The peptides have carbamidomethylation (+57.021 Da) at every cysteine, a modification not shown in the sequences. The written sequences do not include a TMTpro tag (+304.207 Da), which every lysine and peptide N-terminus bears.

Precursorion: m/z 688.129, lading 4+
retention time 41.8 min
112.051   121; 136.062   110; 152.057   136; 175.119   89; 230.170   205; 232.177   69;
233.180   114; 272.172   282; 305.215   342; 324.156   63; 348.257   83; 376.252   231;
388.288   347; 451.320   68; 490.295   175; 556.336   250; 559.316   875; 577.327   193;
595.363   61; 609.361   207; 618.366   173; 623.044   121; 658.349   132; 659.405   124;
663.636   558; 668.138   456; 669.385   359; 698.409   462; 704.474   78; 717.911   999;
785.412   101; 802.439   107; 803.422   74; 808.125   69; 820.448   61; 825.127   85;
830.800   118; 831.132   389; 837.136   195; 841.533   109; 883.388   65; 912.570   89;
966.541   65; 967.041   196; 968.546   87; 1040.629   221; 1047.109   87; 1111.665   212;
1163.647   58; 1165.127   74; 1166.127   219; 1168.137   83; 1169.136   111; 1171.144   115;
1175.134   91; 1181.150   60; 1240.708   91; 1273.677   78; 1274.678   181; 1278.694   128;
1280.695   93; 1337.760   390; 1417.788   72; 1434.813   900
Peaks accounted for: 717.911 -> y(11)++; 1434.813 -> y(11); 559.316 -> b(3)-H3PO4; 663.636 -> p-H3PO4++++; 698.409 -> y(14)+++; 1337.760 -> y(10); 669.385 -> y(10)++; 305.215 -> cleaved tag; 272.172 -> y(2); 556.336 -> y(8)++; 376.252 -> b(1); 1040.629 -> y(7); 1111.665 -> y(8); 609.361 -> b(6)-H3PO4++; 490.295 -> b(2); 658.349 -> b(6)++; 659.405 -> internal PEK; 623.044 -> y(12)+++; 841.533 -> y(4); 785.412 -> b(5)-H3PO4; 1240.708 -> y(9); 175.119 -> y(1); 912.570 -> y(5); 1047.109 -> y(14)++; 348.257 -> a(1); 704.474 -> y(3); 1417.788 -> y(11)-NH3; 883.388 -> b(5); 324.156 -> internal PPE
Sequence: ANS(ph)PEKPPEAGAAHKPR, probability 99%
Elemental formula: C99[13C]21H197N28[15N]6O36P | Monoisotopic mass: 2748.4894 Da | Share of listed intensity explained: 62% | Precursor neutral mass: 2748.487 Da

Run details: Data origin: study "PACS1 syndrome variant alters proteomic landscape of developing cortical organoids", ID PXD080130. The sample under study is from Homo sapiens. Experimental condition: material: cortical organoids. Protease used: trypsin. Acquisition details: instrument Orbitrap Fusion Lumos, fragmentation HCD.